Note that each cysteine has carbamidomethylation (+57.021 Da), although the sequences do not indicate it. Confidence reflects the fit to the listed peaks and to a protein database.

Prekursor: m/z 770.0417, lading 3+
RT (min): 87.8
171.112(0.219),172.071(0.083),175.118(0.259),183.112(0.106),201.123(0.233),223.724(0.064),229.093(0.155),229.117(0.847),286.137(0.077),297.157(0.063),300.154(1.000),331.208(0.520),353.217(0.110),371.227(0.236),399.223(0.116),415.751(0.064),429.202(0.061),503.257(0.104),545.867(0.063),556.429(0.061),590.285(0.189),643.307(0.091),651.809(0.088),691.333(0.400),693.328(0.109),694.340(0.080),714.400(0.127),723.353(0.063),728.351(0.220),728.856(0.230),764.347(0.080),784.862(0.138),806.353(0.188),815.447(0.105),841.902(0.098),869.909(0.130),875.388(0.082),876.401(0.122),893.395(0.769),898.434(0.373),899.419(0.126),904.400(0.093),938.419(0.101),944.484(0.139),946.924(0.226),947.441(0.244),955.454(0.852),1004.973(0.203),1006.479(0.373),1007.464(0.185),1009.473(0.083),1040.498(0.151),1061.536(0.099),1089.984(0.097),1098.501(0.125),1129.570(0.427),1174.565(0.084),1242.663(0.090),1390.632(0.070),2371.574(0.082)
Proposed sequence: no confident match

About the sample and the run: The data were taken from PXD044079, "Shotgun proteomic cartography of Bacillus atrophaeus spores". Sample organism: Bacillus atrophaeus ATCC 9372. Sample details: strain: ATCC 9372; material: spores; extract: SDS-PAGE single band, trypsin digest. The digesting enzyme was trypsin. Run on Q Exactive HF.